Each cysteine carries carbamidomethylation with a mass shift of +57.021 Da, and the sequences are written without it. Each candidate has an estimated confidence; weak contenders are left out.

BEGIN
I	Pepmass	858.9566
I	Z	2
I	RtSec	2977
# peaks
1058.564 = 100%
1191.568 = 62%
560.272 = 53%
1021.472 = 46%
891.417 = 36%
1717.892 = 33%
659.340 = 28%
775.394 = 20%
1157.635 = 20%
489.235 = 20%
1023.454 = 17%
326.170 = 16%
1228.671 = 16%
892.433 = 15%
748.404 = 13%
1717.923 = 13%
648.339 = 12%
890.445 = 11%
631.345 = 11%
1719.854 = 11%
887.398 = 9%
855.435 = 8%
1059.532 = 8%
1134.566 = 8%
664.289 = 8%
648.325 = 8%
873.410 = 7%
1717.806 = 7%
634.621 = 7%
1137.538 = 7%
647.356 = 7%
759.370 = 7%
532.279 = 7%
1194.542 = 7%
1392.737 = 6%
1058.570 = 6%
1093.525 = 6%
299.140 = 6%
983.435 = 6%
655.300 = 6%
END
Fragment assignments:
  326.170 b3
  489.235 b4
  532.279 a5
  560.272 b5
  631.345 a6
  659.340 b6
  748.404 y8
  1058.564 y11
  1157.635 y12
  1228.671 y13
Putative peptide: N[+0.9840]PIYAVPNVGVMSGIGK - 85%
Modified residues: deamidation on N1 | Elemental formula: C77H125N19O23S | Theoretical neutral mass: 1715.8916 Da | From protein: Type IX secretion system protein PorV domain-containing protein (D1631_08170, A0A3M7LDE2) | Position in protein: 281-297 | Taxon: Chryseobacterium nematophagum | Order taken from the database: N1-I3, P7-V9, G10-K17

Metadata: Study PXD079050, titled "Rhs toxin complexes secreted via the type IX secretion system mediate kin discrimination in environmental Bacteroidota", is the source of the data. Sampled organism(s): Chryseobacterium nematophagum. Experimental condition: material: culture supernatant (secreted proteins); genotype: wild type; time: overnight culture; extract: TCA precipitation. The peptides result from digestion with trypsin. Mass spectrometer used: timsTOF HT.